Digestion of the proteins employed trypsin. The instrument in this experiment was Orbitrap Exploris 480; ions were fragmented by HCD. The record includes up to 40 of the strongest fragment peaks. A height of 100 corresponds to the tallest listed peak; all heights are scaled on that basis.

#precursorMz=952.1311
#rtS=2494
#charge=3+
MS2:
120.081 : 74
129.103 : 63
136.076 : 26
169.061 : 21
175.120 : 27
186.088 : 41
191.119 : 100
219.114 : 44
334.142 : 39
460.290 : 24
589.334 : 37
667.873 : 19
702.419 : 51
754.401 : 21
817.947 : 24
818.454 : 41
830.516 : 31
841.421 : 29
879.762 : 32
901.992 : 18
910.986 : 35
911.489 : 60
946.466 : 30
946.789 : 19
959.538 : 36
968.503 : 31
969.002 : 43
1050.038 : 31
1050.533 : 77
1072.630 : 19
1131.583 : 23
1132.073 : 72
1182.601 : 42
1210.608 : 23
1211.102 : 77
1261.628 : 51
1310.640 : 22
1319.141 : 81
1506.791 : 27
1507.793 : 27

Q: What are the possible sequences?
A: AFDTGTYYDWKGDFDLEKLEATIR
Confidence: 99%
Next best: nothing close

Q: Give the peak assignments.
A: 175.120 = y1 | 460.290 = y4 | 589.334 = y5 | 702.419 = y6 | 830.516 = y7 | 667.873 = y11++ | 1506.791 = y13 | 817.947 = y14++ | 910.986 = y15++ | 968.503 = y16++ | 1050.038 = y17++ | 1210.608 = y20++ | 219.114 = b2 | 334.142 = b3 | 191.119 = a2 | 120.081 = immonium F | 136.076 = immonium Y | 818.454 = y14++ isotope | 911.489 = y15++ isotope | 969.002 = y16++ isotope | 1050.533 = y17++ isotope | 1507.793 = y13 isotope

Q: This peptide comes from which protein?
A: Tryptophanase (tnaA, Q729Z3, Nitratidesulfovibrio vulgaris), residues 149 to 172.